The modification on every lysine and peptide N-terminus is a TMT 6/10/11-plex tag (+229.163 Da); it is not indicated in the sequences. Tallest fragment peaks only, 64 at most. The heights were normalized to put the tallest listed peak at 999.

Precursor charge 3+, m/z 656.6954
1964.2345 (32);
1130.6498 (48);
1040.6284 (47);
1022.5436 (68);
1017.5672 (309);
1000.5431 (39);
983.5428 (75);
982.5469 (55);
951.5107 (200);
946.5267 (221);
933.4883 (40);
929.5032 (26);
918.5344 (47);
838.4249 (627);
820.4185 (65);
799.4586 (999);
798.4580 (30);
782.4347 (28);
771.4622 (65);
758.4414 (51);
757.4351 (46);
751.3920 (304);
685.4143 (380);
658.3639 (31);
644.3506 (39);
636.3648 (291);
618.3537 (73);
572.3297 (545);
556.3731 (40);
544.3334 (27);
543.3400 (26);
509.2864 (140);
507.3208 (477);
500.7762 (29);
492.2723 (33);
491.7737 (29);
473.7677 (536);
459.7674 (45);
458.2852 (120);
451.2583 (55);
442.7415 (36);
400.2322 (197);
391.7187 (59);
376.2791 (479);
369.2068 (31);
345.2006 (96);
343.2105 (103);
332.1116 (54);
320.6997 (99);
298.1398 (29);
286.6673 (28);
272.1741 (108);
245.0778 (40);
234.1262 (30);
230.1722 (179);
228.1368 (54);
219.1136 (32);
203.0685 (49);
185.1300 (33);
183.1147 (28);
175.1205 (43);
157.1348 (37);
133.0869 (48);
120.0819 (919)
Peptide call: DLNLNFALSDEMK (prob. 0.99)
PTMs: only the fixed ones | Precursor mass error: +10.4 ppm | Intensity explained: 76% | Bonds covered: 12 of 12 | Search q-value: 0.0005 | Residues whose order the peaks leave open: none
Assignments: b5 799.4586 | Imm-F 120.0819 | y5 838.4249 | b3 572.3297 | y1 376.2791 | y2 507.3208 | b4 685.4143 | b7 1017.5672 | y4 751.3920 | y3 636.3648 | b6 946.5267 | y6 951.5107 | intact tag 230.1722 | b2 458.2852 | b1 345.2006 | y3-H2O 618.3537 | y7 1022.5436 | a5 771.4622 | y5-H2O 820.4185 | int. SDE 332.1116 | int. LN 228.1368 | int. SD 203.0685 | b8 1130.6498 | a6 918.5344 | int. DE 245.0778 | b7-NH3 1000.5431 | int. AL-CO 157.1348 | int. AL 185.1300 | int. FA 219.1136 | b5-NH3 782.4347 | a3 544.3334 | b6-NH3 929.5032

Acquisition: The peptides result from digestion with trypsin. Method used for fragmentation: HCD.